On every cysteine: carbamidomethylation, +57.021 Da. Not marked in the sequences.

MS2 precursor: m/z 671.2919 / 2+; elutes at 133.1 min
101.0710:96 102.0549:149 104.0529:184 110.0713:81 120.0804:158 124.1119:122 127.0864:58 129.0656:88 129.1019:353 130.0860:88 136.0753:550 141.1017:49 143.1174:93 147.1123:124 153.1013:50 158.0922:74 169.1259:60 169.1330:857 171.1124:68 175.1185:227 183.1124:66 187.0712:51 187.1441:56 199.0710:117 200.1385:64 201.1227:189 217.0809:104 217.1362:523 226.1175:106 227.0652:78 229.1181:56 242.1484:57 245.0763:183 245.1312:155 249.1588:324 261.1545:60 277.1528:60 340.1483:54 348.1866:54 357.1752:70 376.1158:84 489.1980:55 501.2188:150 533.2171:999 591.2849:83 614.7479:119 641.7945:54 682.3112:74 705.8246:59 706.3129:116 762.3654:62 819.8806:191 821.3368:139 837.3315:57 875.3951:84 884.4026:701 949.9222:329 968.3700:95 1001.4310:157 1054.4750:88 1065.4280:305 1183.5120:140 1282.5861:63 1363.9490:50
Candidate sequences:
* IYPM[Oxidation]DDWTER, probability 0.99
Monoisotopic mass: 1340.5707 Da; Share of listed intensity explained: 37%; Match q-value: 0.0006; Source protein: Uncharacterized protein (Bm1_09125, A8NSY6); Protein positions: 96-105; Protein's organism: Brugia malayi; Neutral mass: 1340.569 Da; Residues the ladder does not order: W7-E9
Interpreted peaks:
102.0549: Imm-E
104.0529: Imm-M
136.0753: Imm-Y
158.0922: y1-NH3
175.1185: y1
249.1588: a2
277.1528: b2
501.2188: y8-CH4SO²⁺
533.2171: y8²⁺
591.2849: y4
614.7479: y9²⁺
706.3129: y5
821.3368: y6
968.3700: y7
1001.4310: y8-CH4SO
1065.4280: y8
Probable second peptide in the scan: LMEDLQVEEDKGNYSNK (3+), giving y1 147.1123, b2 245.1312, y2 261.1545, y3 348.1866, b4 489.1980, y6 682.3112, y9 1054.4750, y10 1183.5120, y11 1282.5861

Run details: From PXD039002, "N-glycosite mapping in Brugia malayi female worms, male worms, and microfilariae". Species of origin: Brugia malayi. Experimental condition: material: whole worms; time: adult male; treatment: PNGase F deglycosylation in 18O water; extract: total tryptic peptides (no enrichment). Enzyme: trypsin. Instrument used: Q Exactive.